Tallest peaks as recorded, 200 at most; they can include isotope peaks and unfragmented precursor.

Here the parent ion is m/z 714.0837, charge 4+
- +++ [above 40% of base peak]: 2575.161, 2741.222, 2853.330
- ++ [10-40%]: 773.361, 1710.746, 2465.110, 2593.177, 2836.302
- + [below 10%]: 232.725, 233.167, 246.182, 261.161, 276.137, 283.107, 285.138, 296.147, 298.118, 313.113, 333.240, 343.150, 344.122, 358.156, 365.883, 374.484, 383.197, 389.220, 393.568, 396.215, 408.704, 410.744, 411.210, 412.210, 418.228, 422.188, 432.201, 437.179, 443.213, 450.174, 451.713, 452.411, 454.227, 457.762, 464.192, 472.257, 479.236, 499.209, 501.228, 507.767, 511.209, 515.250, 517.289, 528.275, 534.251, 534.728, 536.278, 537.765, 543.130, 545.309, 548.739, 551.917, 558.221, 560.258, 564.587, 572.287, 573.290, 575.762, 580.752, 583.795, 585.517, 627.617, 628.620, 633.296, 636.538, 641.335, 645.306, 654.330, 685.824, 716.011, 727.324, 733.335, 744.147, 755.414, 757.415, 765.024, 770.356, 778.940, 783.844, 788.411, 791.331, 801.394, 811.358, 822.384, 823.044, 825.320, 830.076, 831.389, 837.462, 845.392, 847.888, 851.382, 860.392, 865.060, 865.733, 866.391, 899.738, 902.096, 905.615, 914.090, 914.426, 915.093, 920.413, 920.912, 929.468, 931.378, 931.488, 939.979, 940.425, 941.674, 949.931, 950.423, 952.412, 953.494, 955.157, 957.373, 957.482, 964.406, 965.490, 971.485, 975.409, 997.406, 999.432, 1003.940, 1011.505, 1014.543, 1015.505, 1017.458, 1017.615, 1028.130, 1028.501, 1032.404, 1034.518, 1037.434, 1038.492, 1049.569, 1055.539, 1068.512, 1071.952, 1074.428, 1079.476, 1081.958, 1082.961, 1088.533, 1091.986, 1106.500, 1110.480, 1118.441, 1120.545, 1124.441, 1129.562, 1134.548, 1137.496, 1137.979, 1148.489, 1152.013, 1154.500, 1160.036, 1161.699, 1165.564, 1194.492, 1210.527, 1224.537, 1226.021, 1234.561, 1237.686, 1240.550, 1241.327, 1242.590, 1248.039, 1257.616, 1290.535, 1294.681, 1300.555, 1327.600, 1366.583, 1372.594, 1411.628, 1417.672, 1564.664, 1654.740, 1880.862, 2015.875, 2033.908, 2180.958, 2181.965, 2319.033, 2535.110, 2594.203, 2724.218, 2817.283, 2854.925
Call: LFQFHFHWGSTNE(cam)HGSEHTVDGVK [toss-up]; else LFQFHFHWGSTNEH(cam)GSEHTVDGVK [long shot]
These differ only in where the modification sits.
Measured neutral mass: 2852.306 Da
Annotation (top candidate):
* 233.167 = a2
* 246.182 = y2
* 261.161 = b2
* 389.220 = b3
* 418.228 = y4
* 432.201 = int FHF
* 479.236 = b7(2+)
* 517.289 = y5
* 536.278 = b4
* 551.917 = y15(3+)
* 572.287 = b8(2+)
* 685.824 = b11-H2O(2+)
* 733.335 = y13(2+)
* 755.414 = y7
* 773.361 = y20(3+)
* 822.384 = y21(3+)
* 865.060 = y22(3+)
* 914.090 = y23(3+)
* 914.426 = y23(3+)+i
* 940.425 = y17-NH3(2+)
* 957.482 = b7
* 971.485 = y9
* 1017.458 = y18(2+)
* 1028.501 = y10
* 1160.036 = b19-H2O(2+)
* 1165.564 = y11
* 1224.537 = y21-NH3(2+)
* 1710.746 = y16
* 2015.875 = y18-H2O
* 2033.908 = y18
* 2180.958 = y19
* 2319.033 = b19-H2O
* 2465.110 = y21
* 2575.161 = y22-H2O
* 2593.177 = y22
* 2853.330 = prec

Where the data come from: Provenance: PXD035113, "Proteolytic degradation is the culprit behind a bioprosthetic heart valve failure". The sample analysed here came from Homo sapiens. The protein sample was treated with trypsin for digestion. MS instrument: maXis.